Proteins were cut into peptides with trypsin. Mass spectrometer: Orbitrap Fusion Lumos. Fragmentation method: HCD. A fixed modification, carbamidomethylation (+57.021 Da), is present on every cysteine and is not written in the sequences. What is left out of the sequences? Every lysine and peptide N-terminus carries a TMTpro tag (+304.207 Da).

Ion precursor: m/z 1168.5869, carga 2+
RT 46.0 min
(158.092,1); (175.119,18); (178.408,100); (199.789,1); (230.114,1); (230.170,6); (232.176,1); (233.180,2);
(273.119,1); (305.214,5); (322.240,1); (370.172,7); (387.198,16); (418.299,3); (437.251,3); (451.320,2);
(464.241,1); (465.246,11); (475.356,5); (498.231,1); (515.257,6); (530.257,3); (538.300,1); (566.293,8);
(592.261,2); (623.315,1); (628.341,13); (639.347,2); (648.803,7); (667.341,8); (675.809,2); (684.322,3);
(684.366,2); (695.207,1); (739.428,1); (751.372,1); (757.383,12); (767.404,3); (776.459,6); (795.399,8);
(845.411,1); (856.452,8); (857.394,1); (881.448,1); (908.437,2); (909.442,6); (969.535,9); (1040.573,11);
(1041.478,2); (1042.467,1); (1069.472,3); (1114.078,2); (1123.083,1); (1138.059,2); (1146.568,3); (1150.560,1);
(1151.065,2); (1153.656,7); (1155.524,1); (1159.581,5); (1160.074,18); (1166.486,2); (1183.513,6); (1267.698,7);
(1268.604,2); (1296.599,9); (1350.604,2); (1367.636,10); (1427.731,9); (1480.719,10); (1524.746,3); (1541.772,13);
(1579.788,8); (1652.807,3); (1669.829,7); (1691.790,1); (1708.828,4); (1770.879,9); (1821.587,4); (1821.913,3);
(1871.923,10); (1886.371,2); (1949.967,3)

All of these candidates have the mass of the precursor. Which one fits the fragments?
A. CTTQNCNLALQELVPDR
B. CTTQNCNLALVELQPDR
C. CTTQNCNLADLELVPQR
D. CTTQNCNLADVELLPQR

The answer is CTTQNCNLALVELQPDR, option B. The b and y ion matches total 23 for A, 29 for B, 19 for C and 19 for D.

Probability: 99%
Labelled peaks:
  158.092 y1-NH3
  175.119 y1
  230.114 internal-TQ
  273.119 y2-NH3
  305.214 whole tag
  370.172 y3-NH3
  387.198 y3
  437.251 a1
  465.246 b1
  498.231 y4-NH3
  515.257 y4
  538.300 a2
  566.293 b2
  628.341 y5
  639.347 a3
  667.341 b3
  757.383 y6
  767.404 a4
  795.399 b4
  856.452 y7
  881.448 a5
  909.442 b5
  969.535 y8
  1040.573 y9
  1041.478 a6
  1069.472 b6
  1153.656 y10
  1155.524 a7
  1159.581 p-H2O^2
  1160.074 p-NH3^2
  1166.486 b7-NH3
  1183.513 b7
  1267.698 y11
  1268.604 a8
  1296.599 b8
  1350.604 b9-NH3
  1367.636 b9
  1427.731 y12
  1480.719 b10
  1524.746 y13-NH3
  1541.772 y13
  1579.788 b11
  1652.807 y14-NH3
  1669.829 y14
  1691.790 b12-NH3
  1708.828 b12
  1770.879 y15
  1821.913 b13
  1871.923 y16
  1949.967 b14